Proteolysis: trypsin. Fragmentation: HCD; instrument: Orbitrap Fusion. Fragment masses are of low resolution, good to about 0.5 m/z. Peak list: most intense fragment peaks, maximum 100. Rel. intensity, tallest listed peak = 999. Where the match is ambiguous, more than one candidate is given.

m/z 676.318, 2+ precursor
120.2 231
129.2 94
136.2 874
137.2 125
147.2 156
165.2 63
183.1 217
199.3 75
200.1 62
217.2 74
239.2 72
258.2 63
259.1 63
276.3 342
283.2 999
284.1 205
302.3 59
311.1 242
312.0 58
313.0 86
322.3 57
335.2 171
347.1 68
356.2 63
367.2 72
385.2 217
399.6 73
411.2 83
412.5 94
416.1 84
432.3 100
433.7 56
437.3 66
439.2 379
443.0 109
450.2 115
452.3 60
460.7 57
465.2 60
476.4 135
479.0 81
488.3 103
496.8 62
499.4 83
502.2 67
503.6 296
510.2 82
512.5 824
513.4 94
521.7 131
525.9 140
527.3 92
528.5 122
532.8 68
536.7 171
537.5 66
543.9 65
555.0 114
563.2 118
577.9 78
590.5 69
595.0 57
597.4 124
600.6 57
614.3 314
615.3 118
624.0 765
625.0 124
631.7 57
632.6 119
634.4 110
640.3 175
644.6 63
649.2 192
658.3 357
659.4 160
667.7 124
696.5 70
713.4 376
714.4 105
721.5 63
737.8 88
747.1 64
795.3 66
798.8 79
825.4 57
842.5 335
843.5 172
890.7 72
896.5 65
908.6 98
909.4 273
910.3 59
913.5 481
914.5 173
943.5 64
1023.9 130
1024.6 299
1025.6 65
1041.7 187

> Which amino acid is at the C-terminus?
Lysine, symbol K.

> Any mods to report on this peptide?
The answer is no.

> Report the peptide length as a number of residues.
The peptide has 11 residues.

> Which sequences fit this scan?
  YFQAEVNDTHK, probability 0.99

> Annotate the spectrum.
283.2 (a2); 913.5 (y8); 439.2 (b3); 713.4 (y6); 842.5 (y7); 614.3 (y5); 311.1 (b2); 120.2 (F immonium); 385.2 (y3); 1041.7 (y9); 914.5 (y8 iso1); 843.5 (y7 iso1); 147.2 (y1); 667.7 (p-H2O++); 615.3 (y5 iso1); 714.4 (y6 iso1); 129.2 (y1-H2O); 411.2 (a3); 510.2 (b4); 367.2 (y3-H2O); 721.5 (b6-NH3); 825.4 (y7-NH3)

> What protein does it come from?
Inosine-5'-monophosphate dehydrogenase (guaB, A0A1S1P243), residues 410 to 420.

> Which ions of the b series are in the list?
b2, b3 and b4.

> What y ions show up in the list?
y1, y3, y5, y6, y7, y8 and y9.